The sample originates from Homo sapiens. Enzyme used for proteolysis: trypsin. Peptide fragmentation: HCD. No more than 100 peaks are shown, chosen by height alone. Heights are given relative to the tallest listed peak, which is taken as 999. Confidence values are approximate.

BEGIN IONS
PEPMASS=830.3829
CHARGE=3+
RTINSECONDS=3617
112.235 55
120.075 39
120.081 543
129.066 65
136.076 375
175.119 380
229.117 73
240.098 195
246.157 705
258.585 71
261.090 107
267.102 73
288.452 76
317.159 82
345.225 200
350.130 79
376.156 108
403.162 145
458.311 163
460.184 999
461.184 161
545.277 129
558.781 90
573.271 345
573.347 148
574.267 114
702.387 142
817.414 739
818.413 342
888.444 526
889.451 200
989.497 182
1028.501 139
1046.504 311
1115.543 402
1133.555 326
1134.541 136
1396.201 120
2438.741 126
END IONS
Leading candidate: QQYGLMEVEFMSGTADEDLVAR
Chance of being right: 90%
Modified residues: none
Elemental formula: C106H165N27O38S2
Monoisotopic mass: 2488.1250 Da
Error: +0.7 ppm
Share of listed intensity explained: 84%
Backbone bonds with an ion: 11 of 21
Organism: Homo sapiens
Fragment ions:
Imm-F	120.081
Imm-Y	136.076
y1	175.119
b2-NH3	240.098
y2	246.157
int(ME)	261.090
y3	345.225
b3-NH3	403.162
y4	458.311
b4-NH3	460.184
b4-NH3 M+1	461.184
b5-NH3	573.271
y5	573.347
y6	702.387
y7	817.414
y7 M+1	818.413
y8	888.444
y8 M+1	889.451
y9	989.497
y10-H2O	1028.501
y10	1046.504
y11-H2O	1115.543
y11	1133.555